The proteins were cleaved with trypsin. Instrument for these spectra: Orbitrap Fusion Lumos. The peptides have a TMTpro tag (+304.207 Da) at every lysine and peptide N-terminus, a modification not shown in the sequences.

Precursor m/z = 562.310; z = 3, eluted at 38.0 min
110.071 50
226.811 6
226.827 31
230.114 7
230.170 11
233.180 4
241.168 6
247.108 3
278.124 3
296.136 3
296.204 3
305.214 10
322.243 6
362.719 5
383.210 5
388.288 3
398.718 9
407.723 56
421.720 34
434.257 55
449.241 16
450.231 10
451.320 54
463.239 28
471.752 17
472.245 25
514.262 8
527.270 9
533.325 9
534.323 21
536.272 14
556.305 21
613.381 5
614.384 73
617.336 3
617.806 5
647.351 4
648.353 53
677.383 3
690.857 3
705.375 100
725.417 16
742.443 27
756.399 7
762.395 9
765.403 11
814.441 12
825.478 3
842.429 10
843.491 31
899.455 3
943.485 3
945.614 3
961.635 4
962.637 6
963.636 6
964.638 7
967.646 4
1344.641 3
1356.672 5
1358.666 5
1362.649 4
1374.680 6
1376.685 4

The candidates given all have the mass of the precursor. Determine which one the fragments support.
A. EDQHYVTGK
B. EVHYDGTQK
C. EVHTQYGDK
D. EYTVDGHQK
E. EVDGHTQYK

It's E: EVDGHTQYK. b and y ions matched: 3 for A, 4 for B, 4 for C, 3 for D and 14 for E.

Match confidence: 99%
Peak assignments: 110.071 is H immonium; 230.114 is int TQ; 278.124 is int GHT-H2O; 296.136 is int GHT; 305.214 is whole tag; 421.720 is b5^2+; 434.257 is b1; 451.320 is y1; 463.239 is b6-H2O^2+; 472.245 is b6^2+; 527.270 is b7-H2O^2+; 533.325 is b2; 536.272 is b7^2+; 556.305 is precursor-H2O^3+; 614.384 is y2; 617.336 is y8-H2O^2+; 617.806 is b8^2+; 648.353 is b3; 677.383 is a4; 705.375 is b4; 725.417 is y3-NH3; 742.443 is y3; 814.441 is a5; 825.478 is y4-H2O; 842.429 is b5; 843.491 is y4; 943.485 is b6